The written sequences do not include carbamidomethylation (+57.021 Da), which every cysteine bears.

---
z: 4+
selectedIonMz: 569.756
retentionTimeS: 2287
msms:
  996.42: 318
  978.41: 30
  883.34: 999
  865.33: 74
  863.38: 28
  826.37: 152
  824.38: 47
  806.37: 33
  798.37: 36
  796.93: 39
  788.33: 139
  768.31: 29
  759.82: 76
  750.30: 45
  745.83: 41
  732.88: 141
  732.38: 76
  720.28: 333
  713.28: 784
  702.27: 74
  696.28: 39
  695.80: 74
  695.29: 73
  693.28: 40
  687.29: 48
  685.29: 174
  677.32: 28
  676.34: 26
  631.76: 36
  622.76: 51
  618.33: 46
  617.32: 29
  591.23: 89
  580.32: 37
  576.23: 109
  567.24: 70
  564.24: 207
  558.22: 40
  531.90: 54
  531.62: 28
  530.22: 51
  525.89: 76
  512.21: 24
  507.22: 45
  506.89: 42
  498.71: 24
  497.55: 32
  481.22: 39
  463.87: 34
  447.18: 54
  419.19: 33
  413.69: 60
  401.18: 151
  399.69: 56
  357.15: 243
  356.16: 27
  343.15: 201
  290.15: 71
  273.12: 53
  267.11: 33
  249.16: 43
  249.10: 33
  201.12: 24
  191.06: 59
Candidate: no reliable match
Precursor neutral mass: 2274.995 Da

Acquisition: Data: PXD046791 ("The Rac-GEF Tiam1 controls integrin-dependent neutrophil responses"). Sample origin: Mus musculus. The study asks how the Rac-GEF Tiam1 controls neutrophil adhesion, migration and effector responses. Proteins binding nucleotide-free GST-Rac1-G15A were pulled down from fMLP-stimulated wild type and Tiam1 knockout mouse neutrophils and identified by mass spectrometry. The sample: material: neutrophils; treatment: fMLP; bait GST-Rac1-G15A; extract: GST-Rac1-G15A pull-down, high-pH reversed-phase fractions. Protease for the digest: trypsin. Spectra were acquired by HCD fragmentation; the instrument was Orbitrap Fusion Lumos.